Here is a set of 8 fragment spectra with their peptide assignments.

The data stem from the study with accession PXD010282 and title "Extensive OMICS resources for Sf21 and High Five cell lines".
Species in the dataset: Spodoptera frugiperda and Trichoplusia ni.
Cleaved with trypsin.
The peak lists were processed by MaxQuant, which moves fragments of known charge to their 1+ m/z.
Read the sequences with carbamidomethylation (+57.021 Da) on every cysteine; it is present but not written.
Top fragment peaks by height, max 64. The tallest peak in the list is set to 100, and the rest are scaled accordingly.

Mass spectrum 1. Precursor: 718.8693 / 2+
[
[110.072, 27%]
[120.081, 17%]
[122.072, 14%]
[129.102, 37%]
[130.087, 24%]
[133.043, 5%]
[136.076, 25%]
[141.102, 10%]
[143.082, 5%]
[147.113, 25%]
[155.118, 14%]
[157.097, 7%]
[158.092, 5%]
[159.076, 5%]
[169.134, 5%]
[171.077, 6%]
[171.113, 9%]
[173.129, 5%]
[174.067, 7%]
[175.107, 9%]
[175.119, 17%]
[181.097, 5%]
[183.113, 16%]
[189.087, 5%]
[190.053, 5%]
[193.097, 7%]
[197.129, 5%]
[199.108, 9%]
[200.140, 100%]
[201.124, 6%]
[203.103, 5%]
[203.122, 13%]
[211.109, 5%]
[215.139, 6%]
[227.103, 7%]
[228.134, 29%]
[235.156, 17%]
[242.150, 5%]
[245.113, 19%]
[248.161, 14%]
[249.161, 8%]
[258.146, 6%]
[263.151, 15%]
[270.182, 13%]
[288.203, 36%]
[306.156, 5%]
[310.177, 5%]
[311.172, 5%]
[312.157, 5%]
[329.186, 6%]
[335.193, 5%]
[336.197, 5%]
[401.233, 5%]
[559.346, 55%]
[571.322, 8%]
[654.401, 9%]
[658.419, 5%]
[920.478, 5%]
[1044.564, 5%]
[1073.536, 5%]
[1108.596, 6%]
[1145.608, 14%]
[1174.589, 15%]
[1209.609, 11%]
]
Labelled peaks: 147.113: y1+ +K | 248.161: y2+ +T | 559.346: y5+ +PTI | 658.419: y6+ +V | 920.478: y8+ +DM[+15.9949] | 1209.609: y11+ +TST | 228.134: b2+ +NI | 329.186: b3+ +T | 129.102: y1-H2O+ | 130.087: y1-NH3+ | 1044.564: y10-CH4SO+ | 1145.608: y11-CH4SO+ | 211.109: b2-NH3+ | 311.172: b3-H2O+ | 312.157: b3-NH3+ | 200.140: a2+
Plausible peptides:
1. NITSTDM[+15.9949]VPTITK - almost certain

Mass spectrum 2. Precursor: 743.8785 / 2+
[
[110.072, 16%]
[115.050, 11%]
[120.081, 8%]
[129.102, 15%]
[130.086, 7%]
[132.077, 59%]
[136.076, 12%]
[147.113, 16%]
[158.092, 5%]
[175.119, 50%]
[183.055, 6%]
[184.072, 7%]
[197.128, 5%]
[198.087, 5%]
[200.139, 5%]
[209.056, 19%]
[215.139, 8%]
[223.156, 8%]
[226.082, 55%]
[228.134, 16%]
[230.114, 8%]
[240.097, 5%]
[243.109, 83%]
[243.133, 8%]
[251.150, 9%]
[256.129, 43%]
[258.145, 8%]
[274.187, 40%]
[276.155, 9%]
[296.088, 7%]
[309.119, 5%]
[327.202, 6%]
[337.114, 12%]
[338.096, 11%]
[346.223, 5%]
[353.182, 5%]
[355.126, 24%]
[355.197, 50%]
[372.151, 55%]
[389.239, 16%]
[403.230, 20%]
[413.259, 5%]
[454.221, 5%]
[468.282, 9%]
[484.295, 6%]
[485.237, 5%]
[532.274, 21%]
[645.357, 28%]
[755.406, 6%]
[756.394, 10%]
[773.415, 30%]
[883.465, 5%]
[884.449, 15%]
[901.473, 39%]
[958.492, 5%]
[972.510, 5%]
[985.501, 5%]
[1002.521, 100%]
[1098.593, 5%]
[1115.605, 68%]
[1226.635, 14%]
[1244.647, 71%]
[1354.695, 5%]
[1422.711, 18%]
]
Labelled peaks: 175.119: y1+ +R | 274.187: y2+ +V | 403.230: y3+ +E | 532.274: y4+ +E | 645.357: y5+ +L | 773.415: y6+ +Q | 901.473: y7+ +Q | 1002.521: y8+ +T | 1115.605: y9+ +L | 1244.647: y10+ +E | 243.109: b2+ +NQ | 372.151: b3+ +E | 485.237: b4+ +L | 158.092: y1-NH3+ | 755.406: y6-H2O+ | 756.394: y6-NH3+ | 883.465: y7-H2O+ | 884.449: y7-NH3+ | 985.501: y8-NH3+ | 1226.635: y10-H2O+ | 1354.695: y11-H2O+ | 226.082: b2-NH3+ | 355.126: b3-NH3+ | 197.128: int. LT-H2O | 215.139: int. LT | 230.114: int. TQ | 243.133: int. EL
Plausible peptides:
1. NQELTQQLEEVR - almost certain

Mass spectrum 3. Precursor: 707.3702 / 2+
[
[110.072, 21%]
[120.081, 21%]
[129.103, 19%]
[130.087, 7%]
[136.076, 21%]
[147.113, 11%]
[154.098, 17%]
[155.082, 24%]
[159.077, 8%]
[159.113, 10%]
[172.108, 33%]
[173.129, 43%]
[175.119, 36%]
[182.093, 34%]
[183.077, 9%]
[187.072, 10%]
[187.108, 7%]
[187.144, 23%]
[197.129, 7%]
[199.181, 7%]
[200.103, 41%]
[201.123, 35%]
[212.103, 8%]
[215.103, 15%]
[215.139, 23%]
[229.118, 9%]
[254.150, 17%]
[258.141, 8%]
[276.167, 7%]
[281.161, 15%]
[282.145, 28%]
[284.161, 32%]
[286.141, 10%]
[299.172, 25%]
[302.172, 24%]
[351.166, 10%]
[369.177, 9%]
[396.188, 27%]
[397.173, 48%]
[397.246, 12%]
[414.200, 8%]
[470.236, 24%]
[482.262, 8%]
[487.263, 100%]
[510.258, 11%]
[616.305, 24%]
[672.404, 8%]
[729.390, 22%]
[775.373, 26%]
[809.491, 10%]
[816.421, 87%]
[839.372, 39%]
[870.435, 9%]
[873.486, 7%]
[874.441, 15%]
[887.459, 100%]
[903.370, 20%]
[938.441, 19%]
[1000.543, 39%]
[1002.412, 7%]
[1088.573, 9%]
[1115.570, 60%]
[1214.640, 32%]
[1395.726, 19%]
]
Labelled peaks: 175.119: y1+ +R | 276.167: y2+ +T | 487.263: y4+ +PN | 616.305: y5+ +E | 729.390: y6+ +L | 816.421: y7+ +S | 887.459: y8+ +A | 1000.543: y9+ +L | 1115.570: y10+ +D | 1214.640: y11+ +V | 200.103: b2+ +QA | 299.172: b3+ +V | 414.200: b4+ +D | 470.236: y4-NH3+ | 870.435: y8-NH3+ | 182.093: b2-H2O+ | 183.077: b2-NH3+ | 281.161: b3-H2O+ | 282.145: b3-NH3+ | 396.188: b4-H2O+ | 397.173: b4-NH3+ | 510.258: b5-NH3+ | 172.108: a2+ | 159.077: int. AS | 173.129: int. SL-CO | 187.108: int. VD-CO | 201.123: int. SL | 212.103: int. PN | 215.103: int. VD | 229.118: int. DL | 286.141: int. AVD
Plausible peptides:
1. QAVDLASLEPNTR - almost certain
Species: Spodoptera frugiperda

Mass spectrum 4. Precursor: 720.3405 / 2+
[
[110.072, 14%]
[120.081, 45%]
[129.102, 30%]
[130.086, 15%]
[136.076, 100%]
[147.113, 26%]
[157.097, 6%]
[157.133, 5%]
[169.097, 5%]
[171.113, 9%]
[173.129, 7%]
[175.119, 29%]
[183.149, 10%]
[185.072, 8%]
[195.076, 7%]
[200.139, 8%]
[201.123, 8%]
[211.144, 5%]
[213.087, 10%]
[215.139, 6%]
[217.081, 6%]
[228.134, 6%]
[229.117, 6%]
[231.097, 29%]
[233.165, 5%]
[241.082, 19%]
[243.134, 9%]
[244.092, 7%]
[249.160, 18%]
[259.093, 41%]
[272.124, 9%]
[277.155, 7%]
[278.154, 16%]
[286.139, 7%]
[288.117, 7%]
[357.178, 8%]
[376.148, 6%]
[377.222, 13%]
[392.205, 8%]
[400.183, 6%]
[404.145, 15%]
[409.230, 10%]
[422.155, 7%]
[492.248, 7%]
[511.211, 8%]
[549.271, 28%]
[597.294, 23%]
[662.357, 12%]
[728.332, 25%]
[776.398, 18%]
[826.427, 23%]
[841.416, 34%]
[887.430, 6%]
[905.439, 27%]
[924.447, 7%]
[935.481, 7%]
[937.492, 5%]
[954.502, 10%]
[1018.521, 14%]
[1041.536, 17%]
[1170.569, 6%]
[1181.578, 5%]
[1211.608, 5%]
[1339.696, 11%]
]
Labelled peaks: 147.113: y1+ +K | 278.154: y2+ +M | 377.222: y3+ +V | 492.248: y4+ +D | 549.271: y5+ +G | 662.357: y6+ +I | 776.398: y7+ +N | 905.439: y8+ +E | 1018.521: y9+ +L | 1181.578: y10+ +Y | 259.093: b2+ +EE | 422.155: b3+ +Y | 129.102: y1-H2O+ | 130.086: y1-NH3+ | 887.430: y8-H2O+ | 241.082: b2-H2O+ | 404.145: b3-H2O+ | 231.097: a2+ | 171.113: int. IG | 200.139: int. NI-CO | 215.139: int. LE-CO | 228.134: int. NI | 243.134: int. LE | 244.092: int. EN | 249.160: int. YL-CO | 272.124: int. GDV | 277.155: int. YL | 286.139: int. IGD | 357.178: int. LEN | 400.183: int. NIGD | 136.076: Imm-Y
Plausible peptides:
1. EEYLENIGDVMK - almost certain

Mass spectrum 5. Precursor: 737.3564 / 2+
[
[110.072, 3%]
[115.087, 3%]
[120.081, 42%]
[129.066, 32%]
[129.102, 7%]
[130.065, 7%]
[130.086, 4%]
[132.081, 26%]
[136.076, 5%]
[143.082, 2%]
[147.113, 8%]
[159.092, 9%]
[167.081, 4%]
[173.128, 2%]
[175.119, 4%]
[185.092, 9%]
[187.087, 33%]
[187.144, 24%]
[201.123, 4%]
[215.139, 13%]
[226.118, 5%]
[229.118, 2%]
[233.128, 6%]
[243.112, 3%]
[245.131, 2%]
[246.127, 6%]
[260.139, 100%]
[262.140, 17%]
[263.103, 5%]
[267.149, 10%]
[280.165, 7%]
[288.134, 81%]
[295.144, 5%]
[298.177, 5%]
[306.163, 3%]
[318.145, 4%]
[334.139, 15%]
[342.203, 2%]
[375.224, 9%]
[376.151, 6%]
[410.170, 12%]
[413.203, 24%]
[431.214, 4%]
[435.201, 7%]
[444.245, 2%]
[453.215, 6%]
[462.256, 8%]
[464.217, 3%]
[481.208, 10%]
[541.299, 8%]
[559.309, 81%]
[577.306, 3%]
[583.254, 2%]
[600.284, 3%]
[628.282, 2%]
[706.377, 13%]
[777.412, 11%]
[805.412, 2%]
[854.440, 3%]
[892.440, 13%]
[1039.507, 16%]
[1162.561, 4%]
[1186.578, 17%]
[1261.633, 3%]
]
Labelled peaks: 147.113: y1+ +K | 262.140: y2+ +D | 375.224: y3+ +I | 462.256: y4+ +S | 559.309: y5+ +P | 706.377: y6+ +F | 777.412: y7+ +A | 892.440: y8+ +D | 1039.507: y9+ +F | 1186.578: y10+ +F | 288.134: b2+ +TW | 435.201: b3+ +F | 129.102: y1-H2O+ | 130.086: y1-NH3+ | 444.245: y4-H2O+ | 541.299: y5-H2O+ | 260.139: a2+ | 167.081: int. PS-H2O | 173.128: int. SI-CO | 185.092: int. PS | 201.123: int. SI | 229.118: int. ID | 263.103: int. FD | 267.149: int. FF-CO | 280.165: int. PSI-H2O | 295.144: int. FF | 298.177: int. PSI | 334.139: int. FDA | 410.170: int. FFD | 413.203: int. PSID | 481.208: int. FFDA | 120.081: Imm-F | 159.092: Imm-W
Plausible peptides:
1. TWFFDAFPSIDK - almost certain

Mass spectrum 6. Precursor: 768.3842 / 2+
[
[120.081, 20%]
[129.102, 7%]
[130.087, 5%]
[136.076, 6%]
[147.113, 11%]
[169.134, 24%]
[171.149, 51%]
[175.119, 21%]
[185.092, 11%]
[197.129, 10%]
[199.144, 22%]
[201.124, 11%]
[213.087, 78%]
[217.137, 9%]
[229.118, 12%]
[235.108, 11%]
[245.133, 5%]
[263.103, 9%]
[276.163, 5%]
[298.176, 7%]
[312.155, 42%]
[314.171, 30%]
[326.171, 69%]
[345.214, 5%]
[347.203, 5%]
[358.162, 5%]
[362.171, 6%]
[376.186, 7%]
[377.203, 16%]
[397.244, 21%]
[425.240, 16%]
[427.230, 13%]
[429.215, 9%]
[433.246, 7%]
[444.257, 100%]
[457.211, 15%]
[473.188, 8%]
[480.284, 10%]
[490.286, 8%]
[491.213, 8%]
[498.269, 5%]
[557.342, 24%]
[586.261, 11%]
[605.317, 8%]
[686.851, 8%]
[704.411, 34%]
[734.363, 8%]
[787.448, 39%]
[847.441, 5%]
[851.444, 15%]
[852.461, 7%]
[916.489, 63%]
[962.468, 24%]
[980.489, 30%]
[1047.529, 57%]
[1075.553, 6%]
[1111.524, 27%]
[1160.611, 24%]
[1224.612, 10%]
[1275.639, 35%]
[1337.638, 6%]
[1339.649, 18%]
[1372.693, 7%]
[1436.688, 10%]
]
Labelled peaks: 175.119: y1+ +R | 276.163: y2+ +T | 347.203: y3+ +A | 444.257: y4+ +P | 557.342: y5+ +L | 704.411: y6+ +F | 851.444: y7+ +M[+15.9949] | 980.489: y8+ +E | 1111.524: y9+ +M | 1224.612: y10+ +L | 1339.649: y11+ +D | 1436.688: y12+ +P | 197.129: b2+ +VP | 312.155: b3+ +D | 425.240: b4+ +L | 427.230: y4-NH3+ | 787.448: y7-CH4SO+ | 916.489: y8-CH4SO+ | 962.468: y8-H2O+ | 1047.529: y9-CH4SO+ | 1160.611: y10-CH4SO+ | 1275.639: y11-CH4SO+ | 1372.693: y12-CH4SO+ | 169.134: a2+ | 397.244: a4+ | 326.171: int. PDL | 457.211: int. PDLM | 120.081: Imm-F
Plausible peptides:
1. VPDLMEM[+15.9949]FLPATR - almost certain

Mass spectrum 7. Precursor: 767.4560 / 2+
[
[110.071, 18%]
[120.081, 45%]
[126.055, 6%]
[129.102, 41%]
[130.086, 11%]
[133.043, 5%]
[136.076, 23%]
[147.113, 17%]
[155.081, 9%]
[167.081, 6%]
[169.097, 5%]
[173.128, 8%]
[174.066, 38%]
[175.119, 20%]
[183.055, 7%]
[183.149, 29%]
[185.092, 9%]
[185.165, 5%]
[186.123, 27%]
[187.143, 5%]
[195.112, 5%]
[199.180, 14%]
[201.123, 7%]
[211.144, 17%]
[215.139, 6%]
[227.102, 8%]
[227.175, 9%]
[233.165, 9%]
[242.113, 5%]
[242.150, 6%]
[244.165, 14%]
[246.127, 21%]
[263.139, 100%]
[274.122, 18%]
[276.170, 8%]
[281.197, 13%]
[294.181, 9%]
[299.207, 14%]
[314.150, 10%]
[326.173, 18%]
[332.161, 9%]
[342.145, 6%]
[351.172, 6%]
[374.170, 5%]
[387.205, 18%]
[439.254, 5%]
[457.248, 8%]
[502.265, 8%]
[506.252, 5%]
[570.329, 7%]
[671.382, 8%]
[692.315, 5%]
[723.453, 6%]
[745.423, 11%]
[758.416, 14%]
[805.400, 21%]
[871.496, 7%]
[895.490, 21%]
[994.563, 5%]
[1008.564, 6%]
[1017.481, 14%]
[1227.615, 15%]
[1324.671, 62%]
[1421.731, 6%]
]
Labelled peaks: 147.113: y1+ +K | 294.181: y2+ +F | 457.248: y3+ +Y | 570.329: y4+ +L | 895.490: y7+ +PLD | 994.563: y8+ +V | 186.123: b2+ +GK | 299.207: b3+ +I | 129.102: y1-H2O+ | 130.086: y1-NH3+ | 276.170: y2-H2O+ | 169.097: b2-NH3+ | 281.197: b3-H2O+ | 326.173: int. PLD | 439.254: int. PLDL | 120.081: Imm-F | 136.076: Imm-Y
Plausible peptides:
1. GKIIQVPLDLYFK - almost certain

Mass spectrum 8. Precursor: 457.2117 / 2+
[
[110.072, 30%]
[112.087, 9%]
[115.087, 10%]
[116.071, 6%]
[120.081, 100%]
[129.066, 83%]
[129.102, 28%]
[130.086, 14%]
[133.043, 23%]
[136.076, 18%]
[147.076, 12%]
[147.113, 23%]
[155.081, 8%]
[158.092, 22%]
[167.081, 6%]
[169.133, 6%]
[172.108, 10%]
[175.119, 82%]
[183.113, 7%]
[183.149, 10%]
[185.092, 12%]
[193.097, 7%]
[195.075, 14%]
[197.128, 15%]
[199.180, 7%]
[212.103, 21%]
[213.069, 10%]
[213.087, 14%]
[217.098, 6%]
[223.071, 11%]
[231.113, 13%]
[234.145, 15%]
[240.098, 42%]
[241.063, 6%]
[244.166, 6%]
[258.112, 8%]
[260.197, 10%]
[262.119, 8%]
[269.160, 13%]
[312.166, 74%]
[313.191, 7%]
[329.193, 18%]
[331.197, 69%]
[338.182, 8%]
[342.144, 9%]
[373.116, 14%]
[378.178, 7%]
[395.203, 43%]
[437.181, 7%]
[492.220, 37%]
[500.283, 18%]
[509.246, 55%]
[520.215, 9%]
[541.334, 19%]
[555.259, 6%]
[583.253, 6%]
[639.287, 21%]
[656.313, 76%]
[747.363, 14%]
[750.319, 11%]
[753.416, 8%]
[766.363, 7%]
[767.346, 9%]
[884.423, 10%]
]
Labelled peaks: 175.119: y1+ +R | 338.182: y2+ +Y | 395.203: y3+ +G | 509.246: y4+ +N | 656.313: y5+ +F | 258.112: b2+ +EQ | 158.092: y1-NH3+ | 378.178: y3-NH3+ | 492.220: y4-NH3+ | 639.287: y5-NH3+ | 767.346: y6-NH3+ | 240.098: b2-H2O+ | 262.119: int. FN | 112.087: Imm-R-NH3 | 120.081: Imm-F | 136.076: Imm-Y
Plausible peptides:
1. EQFNGYR - almost certain
Species: Spodoptera frugiperda